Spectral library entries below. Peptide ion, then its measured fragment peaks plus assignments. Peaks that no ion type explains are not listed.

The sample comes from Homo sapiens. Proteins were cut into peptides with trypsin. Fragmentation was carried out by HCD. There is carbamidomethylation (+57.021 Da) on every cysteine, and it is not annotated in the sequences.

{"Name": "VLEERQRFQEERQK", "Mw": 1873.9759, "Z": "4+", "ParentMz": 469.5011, "mz_array": [130.087, 147.113, 185.165, 213.159, 271.656, 280.661, 511.934, 554.949, 560.317, 592.644, 624.827, 658.342, 689.355, 758.885, 823.411], "intensity_array": [2, 2, 11, 2, 2, 2, 13, 38, 2, 100, 2, 2, 2, 2, 2], "ion": ["y1-NH3", "y1", "a2", "b2", "y4-H2O²⁺", "y4²⁺", "y11³⁺", "y12³⁺", "y4", "y13³⁺", "y9²⁺", "b10²⁺", "y5", "y11-NH3²⁺", "y12-NH3²⁺"]}
Est. probability: 99%